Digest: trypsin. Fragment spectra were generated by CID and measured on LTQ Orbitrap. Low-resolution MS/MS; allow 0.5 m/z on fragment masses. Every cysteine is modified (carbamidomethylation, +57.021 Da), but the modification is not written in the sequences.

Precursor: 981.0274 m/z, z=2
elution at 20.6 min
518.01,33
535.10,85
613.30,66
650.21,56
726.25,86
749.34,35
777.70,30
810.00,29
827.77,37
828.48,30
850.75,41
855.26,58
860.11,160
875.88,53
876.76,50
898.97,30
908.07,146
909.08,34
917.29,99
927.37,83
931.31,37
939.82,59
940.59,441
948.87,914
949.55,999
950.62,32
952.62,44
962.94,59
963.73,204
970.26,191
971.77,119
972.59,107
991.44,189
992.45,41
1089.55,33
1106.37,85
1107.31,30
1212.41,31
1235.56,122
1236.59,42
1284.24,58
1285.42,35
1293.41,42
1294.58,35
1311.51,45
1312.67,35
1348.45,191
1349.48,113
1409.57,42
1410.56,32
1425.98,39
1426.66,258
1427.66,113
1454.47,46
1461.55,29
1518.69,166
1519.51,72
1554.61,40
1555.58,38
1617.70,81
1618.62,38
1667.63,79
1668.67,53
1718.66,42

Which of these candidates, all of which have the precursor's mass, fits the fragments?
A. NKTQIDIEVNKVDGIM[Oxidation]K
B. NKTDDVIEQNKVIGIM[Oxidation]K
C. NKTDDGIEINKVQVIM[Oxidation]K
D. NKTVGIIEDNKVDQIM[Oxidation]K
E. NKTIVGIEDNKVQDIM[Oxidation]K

Candidate D. Ion types: b and y; matched: 8 for A, 9 for B, 7 for C, 23 for D and 19 for E.

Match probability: 0.99
Assigned peaks: 535.10 y4, 650.21 y5, 749.34 y6, 991.44 y8, 1106.37 y9, 1235.56 y10, 1348.45 y11, 1461.55 y12, 1518.69 y13, 1617.70 y14, 1718.66 y15, 613.30 b6, 726.25 b7, 855.26 b8, 970.26 b9, 1212.41 b11, 1311.51 b12, 1426.66 b13, 1554.61 b14, 1667.63 b15, 908.07 b16++, 518.01 y4-NH3, 1409.57 b13-NH3, 860.11 y15++ or y7-NH3, 971.77 precursor-H2O++, 992.45 y8 M+1, 1107.31 y9 M+1, 1236.59 y10 M+1, 1312.67 b12 M+1, 1349.48 y11 M+1, 1410.56 b13-NH3 M+1, 1427.66 b13 M+1, 1519.51 y13 M+1, 1555.58 b14 M+1, 1618.62 y14 M+1, 1668.67 b15 M+1